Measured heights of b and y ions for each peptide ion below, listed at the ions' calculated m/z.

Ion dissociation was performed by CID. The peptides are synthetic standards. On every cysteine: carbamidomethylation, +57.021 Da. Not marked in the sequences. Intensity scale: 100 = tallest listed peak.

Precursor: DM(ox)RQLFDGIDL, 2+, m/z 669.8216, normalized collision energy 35
247.129:22 y2
263.070:2 b2
360.213:2 y3
417.234:5 y4
419.171:3 b3
461.708:2 b7^2
490.219:7 b8^2
532.261:42 y5
538.790:8 y9^2
547.229:83 b4
604.274:100 b10^2
612.308:4 y10^2
660.313:38 b5
679.330:9 y6
792.414:4 y7
807.382:46 b6
920.472:2 y8
922.409:24 b7
979.430:12 b8
1076.573:3 y9
1092.514:67 b9
1207.541:3 b10

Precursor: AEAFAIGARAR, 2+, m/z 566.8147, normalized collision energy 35
175.119:5 y1
201.087:8 b2
246.156:4 y2
265.662:1 y5^2
272.124:11 b3
322.204:4 y6^2
357.722:5 y7^2
402.257:5 y3
419.193:6 b4
431.256:9 y8^2
444.240:2 b9^2
466.775:100 y9^2
473.294:16 y4
479.759:3 b10^2
490.230:8 b5
530.316:19 y5
531.296:11 y10^2
603.314:5 b6
643.400:10 y6
660.335:4 b7
714.437:9 y7
731.372:4 b8
861.505:3 y8
887.473:6 b9
932.542:2 y9
958.510:10 b10

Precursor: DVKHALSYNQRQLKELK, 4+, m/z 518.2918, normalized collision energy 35
215.103:5 b2
240.632:3 b4^2
260.197:18 y2
276.150:4 b5^2
332.692:8 b6^2
376.208:3 b7^2
386.196:1 b10^3
389.239:3 y3
438.230:1 b11^3
440.586:4 y10^3
457.793:4 y7^2
469.597:5 y11^3
480.257:8 b4
480.916:9 b12^3
507.291:17 y12^3
530.970:13 y13^3
551.294:13 b5
561.309:8 b14^3
576.657:86 y14^3
578.844:11 y9^2
604.323:84 b15^3
619.355:28 y15^3
630.419:7 y5
642.018:12 b16^3
652.378:3 y16^3
656.841:4 b11^2
660.375:17 y10^2
664.378:5 b6
703.891:100 y11^2
720.871:4 b12^2
751.410:8 b7
760.433:21 y12^2
777.413:13 b13^2
795.952:9 y13^2
841.460:1 b14^2
864.481:7 y14^2

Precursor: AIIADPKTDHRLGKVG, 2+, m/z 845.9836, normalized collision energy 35
298.213:1 b3
484.277:3 b5
491.775:2 y9^2
555.823:2 y10^2
604.349:100 y11^2
629.409:4 y6
661.862:2 y12^2
697.381:4 y13^2
753.923:7 y14^2
758.933:2 b14^2
766.468:23 y7
810.472:3 b8
881.495:3 y8
925.499:10 b9
982.543:9 y9
1110.638:2 y10
1207.691:28 y11
1322.718:3 y12
1393.755:2 y13

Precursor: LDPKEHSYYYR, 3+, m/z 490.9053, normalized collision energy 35
229.118:18 b2
360.687:1 b6^2
376.174:1 y5^2
404.203:1 b7^2
501.246:6 y3
573.272:3 y8^2
621.799:100 y9^2
664.309:4 y4
679.312:4 y10^2
720.367:3 b6
751.341:4 y5

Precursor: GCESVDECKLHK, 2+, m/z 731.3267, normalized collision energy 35
218.059:7 b2
284.172:14 y2
347.102:9 b3
397.256:15 y3
407.716:10 y6^2
434.134:5 b4
465.229:3 y7^2
514.763:2 y8^2
525.351:7 y4
533.202:8 b5
558.279:35 y9^2
622.801:24 y10^2
648.229:18 b6
658.274:100 b11^2
685.381:45 y5
702.816:16 y11^2
777.272:4 b7
814.424:66 y6
929.451:89 y7
937.303:3 b8
1028.519:24 y8
1065.398:9 b9
1115.551:32 y9
1178.482:42 b10
1244.594:13 y10
1315.541:28 b11

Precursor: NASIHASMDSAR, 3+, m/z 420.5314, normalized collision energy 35
186.087:17 b2
224.611:1 y4^2
246.156:1 y2
273.119:1 b3
290.131:2 y5^2
297.653:1 b6^2
333.188:7 y3
341.169:2 b7^2
369.166:2 y7^2
386.203:6 b4
406.690:1 b8^2
437.695:4 y8^2
448.215:10 y4
464.203:1 b9^2
494.237:20 y9^2
537.753:100 y10^2
573.272:22 y11^2
579.255:9 y5
666.288:2 y6
737.325:2 y7